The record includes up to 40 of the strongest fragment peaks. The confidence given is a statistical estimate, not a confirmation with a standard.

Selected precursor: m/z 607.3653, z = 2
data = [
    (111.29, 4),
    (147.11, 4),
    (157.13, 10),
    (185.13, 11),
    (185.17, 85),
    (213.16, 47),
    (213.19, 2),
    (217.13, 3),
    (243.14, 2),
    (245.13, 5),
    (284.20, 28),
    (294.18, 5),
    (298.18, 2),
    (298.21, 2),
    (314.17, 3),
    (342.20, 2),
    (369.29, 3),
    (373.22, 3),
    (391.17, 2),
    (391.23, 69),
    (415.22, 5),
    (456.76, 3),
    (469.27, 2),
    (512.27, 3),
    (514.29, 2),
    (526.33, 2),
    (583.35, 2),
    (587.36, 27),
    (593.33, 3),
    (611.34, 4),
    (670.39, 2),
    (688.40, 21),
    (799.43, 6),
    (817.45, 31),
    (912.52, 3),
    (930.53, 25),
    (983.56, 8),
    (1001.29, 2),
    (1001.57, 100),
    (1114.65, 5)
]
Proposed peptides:
1. VIALETPVPFK (confidence 0.99)
Mods: none; Formula: C59H96N12O15; Calculated monoisotopic mass: 1212.7118 Da; Matched intensity: 91%; Taxon: Methanococcus maripaludis; Residues the ladder does not order: P7-V8
Peaks accounted for:
147.11 → y1
294.18 → y2
391.23 → y3
587.36 → y5
688.40 → y6
817.45 → y7
930.53 → y8
1001.57 → y9
1114.65 → y10
213.16 → b2
284.20 → b3
526.33 → b5
373.22 → y3-H2O
670.39 → y6-H2O
799.43 → y7-H2O
912.52 → y8-H2O
456.76 → y8-H2O^2
983.56 → y9-H2O
185.17 → a2
217.13 → internal-PF-CO
243.14 → internal-LE
245.13 → internal-PF
298.18 → internal-TPV
298.21 → internal-IAL
314.17 → internal-ALE
415.22 → internal-ALET

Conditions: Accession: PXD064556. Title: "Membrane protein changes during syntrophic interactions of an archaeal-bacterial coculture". Species in the dataset: Nitratidesulfovibrio vulgaris str. Hildenborough and Methanococcus maripaludis S2. Recorded for this sample: treatment: monoculture; material: whole cells; medium: CCMA medium, anaerobic, 37 °C; time: stationary phase. Digestion enzyme: trypsin. Instrument used: Orbitrap Exploris 480. Fragmentation used: HCD.